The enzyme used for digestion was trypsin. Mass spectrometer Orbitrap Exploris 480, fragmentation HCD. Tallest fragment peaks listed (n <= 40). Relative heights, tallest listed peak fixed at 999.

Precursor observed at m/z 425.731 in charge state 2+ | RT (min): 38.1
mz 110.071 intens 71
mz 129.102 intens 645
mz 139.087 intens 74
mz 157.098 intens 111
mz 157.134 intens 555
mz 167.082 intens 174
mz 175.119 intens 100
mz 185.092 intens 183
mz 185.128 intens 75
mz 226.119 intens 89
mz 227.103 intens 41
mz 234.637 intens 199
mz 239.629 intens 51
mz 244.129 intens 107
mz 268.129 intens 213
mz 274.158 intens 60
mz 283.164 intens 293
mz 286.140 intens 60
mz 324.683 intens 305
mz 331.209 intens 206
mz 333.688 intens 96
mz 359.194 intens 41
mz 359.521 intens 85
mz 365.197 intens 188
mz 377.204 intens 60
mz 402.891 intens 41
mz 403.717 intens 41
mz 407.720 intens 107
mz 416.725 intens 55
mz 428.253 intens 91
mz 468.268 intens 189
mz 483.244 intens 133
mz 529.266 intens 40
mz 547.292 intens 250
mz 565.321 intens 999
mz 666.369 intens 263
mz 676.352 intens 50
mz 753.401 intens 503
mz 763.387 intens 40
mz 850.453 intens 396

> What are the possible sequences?
1. PSTPHGVR | 99%

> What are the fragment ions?
y5 = 565.321, y7 = 753.401, precursor = 850.453, y6-H2O^2 = 324.683, y5^2 = 283.164, y6 = 666.369, b3-H2O = 268.129, y3 = 331.209, y4^2 = 234.637, y4 = 468.268, b2 = 185.092, b2-H2O = 167.082, a2 = 157.098, y1 = 175.119, y6^2 = 333.688, Imm-H = 110.071, b3 = 286.140, y7^2 = 377.204, precursor-H2O^2 = 416.725

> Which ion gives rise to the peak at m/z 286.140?
The ion at m/z 286.140 is b3, corresponding to the first 3 residues (PST), charge 1+.

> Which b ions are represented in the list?
b2 and b3.